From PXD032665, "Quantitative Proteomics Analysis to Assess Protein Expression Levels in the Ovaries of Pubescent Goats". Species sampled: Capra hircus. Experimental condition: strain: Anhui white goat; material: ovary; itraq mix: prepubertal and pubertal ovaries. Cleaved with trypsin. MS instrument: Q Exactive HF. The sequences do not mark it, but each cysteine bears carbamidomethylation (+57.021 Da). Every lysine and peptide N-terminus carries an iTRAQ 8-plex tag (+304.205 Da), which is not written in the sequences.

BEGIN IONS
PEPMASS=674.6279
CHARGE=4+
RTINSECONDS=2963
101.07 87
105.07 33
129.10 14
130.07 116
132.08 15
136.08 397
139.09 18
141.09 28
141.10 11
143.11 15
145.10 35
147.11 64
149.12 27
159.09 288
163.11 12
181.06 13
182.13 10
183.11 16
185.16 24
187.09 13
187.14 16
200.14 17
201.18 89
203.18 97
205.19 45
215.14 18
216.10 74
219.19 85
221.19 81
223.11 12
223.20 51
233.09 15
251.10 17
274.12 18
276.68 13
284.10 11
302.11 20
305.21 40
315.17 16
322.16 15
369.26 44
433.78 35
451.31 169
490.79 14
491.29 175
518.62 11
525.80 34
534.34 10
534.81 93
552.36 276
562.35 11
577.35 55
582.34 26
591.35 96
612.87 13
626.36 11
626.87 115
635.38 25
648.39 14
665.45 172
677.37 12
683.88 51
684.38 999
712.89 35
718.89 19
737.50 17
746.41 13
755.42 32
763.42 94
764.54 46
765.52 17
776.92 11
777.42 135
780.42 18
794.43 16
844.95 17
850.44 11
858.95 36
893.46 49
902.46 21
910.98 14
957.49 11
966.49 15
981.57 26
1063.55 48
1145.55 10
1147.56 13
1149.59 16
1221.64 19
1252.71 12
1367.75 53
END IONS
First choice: KEDSLADWYSQVITK 99%
Modifications: only the fixed ones; Elemental formula: C101[13C]21H195N28[15N]3O36; Mass error: -6.4 ppm; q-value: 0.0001; Protein's organism: Capra hircus
Annotated peaks: 101.07 is Imm-Q | 136.08 is Imm-Y | 159.09 is Imm-W | 216.10 is int(SQ) | 223.11 is int(YS-CO) | 233.09 is int(YS-H2O) | 251.10 is int(YS) | 274.12 is int(DW-CO) | 276.68 is y2++ | 302.11 is int(DW) | 305.21 is intact tag | 315.17 is int(SQV) | 369.26 is b1++ | 433.78 is b2++ | 451.31 is y1 | 491.29 is b3++ | 525.80 is b4-H2O++ | 534.81 is b4++ | 552.36 is y2 | 582.34 is b5-H2O++ | 591.35 is b5++ | 626.87 is b6++ | 665.45 is y3 | 684.38 is b7++ | 737.50 is b1 | 777.42 is b8++ | 850.44 is b9-NH3++ | 858.95 is b9++ | 893.46 is b10-H2O++ | 902.46 is b10++ | 957.49 is b11-H2O++ | 966.49 is b11++ | 981.57 is b3 | 1063.55 is b13-H2O++ | 1252.71 is b6 | 1367.75 is b7